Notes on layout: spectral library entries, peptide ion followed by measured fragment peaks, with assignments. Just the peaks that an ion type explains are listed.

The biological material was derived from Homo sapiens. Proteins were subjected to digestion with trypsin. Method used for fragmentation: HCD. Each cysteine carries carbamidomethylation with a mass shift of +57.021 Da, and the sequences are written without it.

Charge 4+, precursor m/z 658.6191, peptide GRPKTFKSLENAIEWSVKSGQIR
120.082 37 imm. F
159.092 42 imm. W
175.120 23 y1+
214.131 19 b2+
408.250 74 b7++
451.767 18 b8++
473.284 21 y4+
530.802 27 y9++
560.319 100 y5+
572.830 22 b10++
654.125 21 parent-H2O++++
654.370 62 parent-NH3++++
654.616 45 parent-NH3++++ isotope
665.375 40 b12++
687.395 39 b6+
688.413 86 y6+
744.414 41 y13++
786.437 59 b14++
787.481 34 y7+
808.925 35 y14++
865.464 19 y15++
865.968 24 y15++ isotope
874.521 36 y8+
908.992 46 y16++
909.489 63 y16++ isotope
913.983 21 b16-H2O++
1060.600 21 y9+
1189.648 19 y10+
Conf.: 0.99

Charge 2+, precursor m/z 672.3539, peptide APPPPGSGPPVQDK
129.103 4 y1-H2O+
130.087 5 y1-NH3+
141.103 49 a2+
147.113 6 y1+
167.119 3 int. PP-CO
169.098 45 b2+
195.114 16 int. PP
262.141 6 y2+
266.151 12 b3+
373.172 4 y3-NH3+
491.258 7 y10++
539.783 64 y11++
588.308 100 y12++
636.837 38 y13++
683.373 5 y6+
884.458 4 y9+
981.503 37 y10+
1078.560 46 y11+
1175.608 78 y12+
Conf.: 0.99